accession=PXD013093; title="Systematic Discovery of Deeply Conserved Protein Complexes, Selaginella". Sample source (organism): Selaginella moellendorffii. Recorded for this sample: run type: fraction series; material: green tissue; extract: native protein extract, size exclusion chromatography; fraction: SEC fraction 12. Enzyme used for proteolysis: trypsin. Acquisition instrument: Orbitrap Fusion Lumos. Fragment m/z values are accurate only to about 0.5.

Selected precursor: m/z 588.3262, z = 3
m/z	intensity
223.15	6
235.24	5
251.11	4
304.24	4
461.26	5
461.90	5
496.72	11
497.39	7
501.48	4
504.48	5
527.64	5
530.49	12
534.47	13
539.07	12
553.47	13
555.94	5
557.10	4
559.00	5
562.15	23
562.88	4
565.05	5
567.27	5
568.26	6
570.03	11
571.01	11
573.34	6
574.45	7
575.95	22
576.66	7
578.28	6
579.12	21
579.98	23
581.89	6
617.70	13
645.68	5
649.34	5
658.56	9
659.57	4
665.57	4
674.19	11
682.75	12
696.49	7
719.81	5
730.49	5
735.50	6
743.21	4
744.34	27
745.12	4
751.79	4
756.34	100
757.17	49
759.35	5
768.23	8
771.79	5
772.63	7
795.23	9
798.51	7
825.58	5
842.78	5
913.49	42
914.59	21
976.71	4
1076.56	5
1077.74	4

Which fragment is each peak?
304.24 = y_2, 530.49 = y_4, 658.56 = y_5, 534.47 = y_9 2+, 744.34 = y_13 2+, 696.49 = b_6, 461.26 = b_8 2+, 496.72 = b_9 2+, 553.47 = b_10 2+, 674.19 = b_12 2+, 730.49 = b_13 2+, 795.23 = b_14 2+, 617.70 = b_11 2+ or y_11-H2O 2+, 659.57 = y_5 13C

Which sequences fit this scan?
LYPHANPQALQLIER
ID confidence: secure

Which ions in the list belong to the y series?
y2, y4, y5, y9 and y13.

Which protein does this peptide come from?
Mitogen-activated protein kinase (MPK2-2, D8RZ17), residues 284 to 298.

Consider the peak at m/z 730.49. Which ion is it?
The ion at m/z 730.49 is b_13 2+, corresponding to the first 13 residues (LYPHANPQALQLI), charge 2+.

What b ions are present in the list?
b6, b8, b9, b10, b12, b13 and b14.